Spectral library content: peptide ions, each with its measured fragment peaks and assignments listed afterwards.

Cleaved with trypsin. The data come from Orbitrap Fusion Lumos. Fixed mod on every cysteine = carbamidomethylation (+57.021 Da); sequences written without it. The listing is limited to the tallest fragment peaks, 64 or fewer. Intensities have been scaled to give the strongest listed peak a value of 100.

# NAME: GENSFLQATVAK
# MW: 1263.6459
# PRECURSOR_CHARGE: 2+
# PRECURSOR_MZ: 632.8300
#peak_mz,Relative intensity [%],assignment
102.054,5,immonium E
110.071,8,
120.081,18,immonium F
127.086,8,
129.102,10,y1-H2O
130.086,7,y1-NH3
133.042,9,
141.066,13,
147.113,16,y1
159.076,27,a2
173.128,6,
174.087,6,
178.191,6,
185.165,5,
187.071,22,b2
189.102,9,
201.123,4,y2-NH3
202.082,12,
217.096,8,
217.135,6,
218.151,15,y2
233.164,10,
257.092,6,
263.083,8,
280.111,100,
283.140,5,
289.119,6,
291.165,14,
301.114,9,b3
308.106,80,
317.216,14,y3
331.138,5,int. NSF-H2O
349.149,7,int. NSF
370.131,8,b4-H2O
388.145,12,b4
390.233,11,
393.194,13,
418.266,12,y4
421.188,42,
447.236,6,
472.184,8,
489.302,22,y5
490.191,7,
504.276,28,
553.199,6,
600.339,8,y6-NH3
615.326,6,
617.360,31,y6
619.298,30,
672.351,9,
673.336,5,
690.338,9,
729.352,7,
730.445,59,y7
747.361,70,
801.389,14,
828.427,5,
846.429,68,
859.356,6,
877.512,26,y8
959.509,31,
964.545,16,y9
1078.584,12,y10
1111.560,4,
Certainty: near certain, 99%

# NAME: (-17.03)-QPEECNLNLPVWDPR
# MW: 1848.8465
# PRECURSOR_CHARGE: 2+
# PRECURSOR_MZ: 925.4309
#peak_mz,Relative intensity [%],assignment
102.055,2,immonium E
106.328,2,
114.207,3,
114.714,2,
130.460,3,
139.909,3,
141.935,3,
175.118,7,y1
178.193,5,
191.863,3,
217.205,3,
241.082,8,int. EE-H2O
258.108,4,
259.093,10,int. EE
272.171,100,y2
275.080,5,int. CN
338.135,5,b3
387.201,5,y3
405.175,7,
467.176,8,b4
484.204,4,
532.161,4,
540.421,4,
769.397,28,y6
854.338,15,b7
882.482,4,y7
996.519,5,y8
1050.970,4,
1081.466,5,b9
1092.351,4,
1096.111,5,
Certainty: near certain, 99%

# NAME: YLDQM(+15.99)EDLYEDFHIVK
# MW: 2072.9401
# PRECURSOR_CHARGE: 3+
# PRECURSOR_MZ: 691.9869
#peak_mz,Relative intensity [%],assignment
102.054,3,immonium E
110.071,8,immonium H
119.049,2,
120.080,3,immonium F
129.102,6,y1-H2O
130.086,5,y1-NH3
133.060,3,
136.075,100,immonium Y
147.112,9,y1
195.076,2,
201.123,3,
227.066,4,int. ED-H2O
244.093,9,int. DQ
245.076,2,int. ED
246.181,7,y2
249.159,45,a2
251.150,4,int. HI
259.074,5,int. M(+15.99)E-H2O
277.085,3,int. M(+15.99)E
277.154,11,b2
285.135,3,int. FH
357.176,3,int. LDQ
359.265,6,y3
374.102,2,int. M(+15.99)ED-H2O
388.117,2,
391.125,4,int. DQM(+15.99)
392.114,8,int. M(+15.99)ED
392.181,4,b3
398.218,4,int. FHI
400.161,9,int. DFH
424.180,2,
439.147,3,
485.134,3,
496.321,8,y4
503.143,6,
504.219,2,
513.251,4,
520.171,2,int. DQM(+15.99)E
529.203,9,int. EDFH
600.164,4,
612.309,2,
635.198,6,
642.286,9,
643.392,15,y5
664.270,4,
667.270,5,b5
741.365,6,
748.280,5,
758.417,14,y6
800.886,2,
801.373,2,
805.351,12,
869.454,4,y7-H2O
887.462,30,y7
904.423,6,
911.344,18,b7
918.440,3,
1024.427,3,b8
1050.521,36,y8
1163.610,9,y9
1278.627,10,y10
1407.673,10,y11
1553.698,5,
1664.760,7,y13-H2O
Certainty: near certain, 99%